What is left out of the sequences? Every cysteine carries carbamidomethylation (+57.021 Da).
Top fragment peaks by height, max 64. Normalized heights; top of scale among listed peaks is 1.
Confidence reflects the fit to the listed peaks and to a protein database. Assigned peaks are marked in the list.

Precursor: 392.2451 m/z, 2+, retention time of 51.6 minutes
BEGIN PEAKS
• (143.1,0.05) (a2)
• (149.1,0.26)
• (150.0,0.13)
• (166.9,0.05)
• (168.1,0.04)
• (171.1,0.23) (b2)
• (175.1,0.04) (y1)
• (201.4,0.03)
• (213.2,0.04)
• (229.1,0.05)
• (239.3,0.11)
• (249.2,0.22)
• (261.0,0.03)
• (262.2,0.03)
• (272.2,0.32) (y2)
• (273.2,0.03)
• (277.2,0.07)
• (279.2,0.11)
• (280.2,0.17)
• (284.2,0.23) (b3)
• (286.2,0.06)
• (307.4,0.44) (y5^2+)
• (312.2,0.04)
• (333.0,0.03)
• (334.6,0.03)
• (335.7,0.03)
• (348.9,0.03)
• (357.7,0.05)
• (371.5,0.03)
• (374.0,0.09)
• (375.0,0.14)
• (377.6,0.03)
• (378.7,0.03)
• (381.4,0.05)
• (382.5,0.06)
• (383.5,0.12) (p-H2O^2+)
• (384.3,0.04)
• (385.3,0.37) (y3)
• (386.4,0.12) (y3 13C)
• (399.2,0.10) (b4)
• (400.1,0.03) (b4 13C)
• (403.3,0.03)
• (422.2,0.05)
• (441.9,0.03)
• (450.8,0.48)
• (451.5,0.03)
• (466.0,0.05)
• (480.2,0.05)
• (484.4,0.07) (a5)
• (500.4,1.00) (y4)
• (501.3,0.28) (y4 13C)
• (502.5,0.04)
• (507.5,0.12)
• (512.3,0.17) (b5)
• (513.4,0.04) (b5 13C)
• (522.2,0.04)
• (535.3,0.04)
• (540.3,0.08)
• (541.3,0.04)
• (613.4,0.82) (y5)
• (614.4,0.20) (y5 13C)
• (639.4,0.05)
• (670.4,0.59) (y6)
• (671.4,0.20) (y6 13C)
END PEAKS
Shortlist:
  LGLDLPR (99%)
Modifications: none
Calculated mass: 782.4650 Da
Bonds covered: 6 of 6
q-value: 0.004
Precursor neutral mass: 782.476 Da

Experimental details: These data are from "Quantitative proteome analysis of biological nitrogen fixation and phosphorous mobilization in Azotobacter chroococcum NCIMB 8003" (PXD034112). Conditions of this sample: organism: Azotobacter chroococcum; strain: NCIMB 8003; material: cells. Digest: trypsin. Fragmentation: CID; instrument: Orbitrap Fusion. Expect fragment mass errors of up to 0.5 m/z.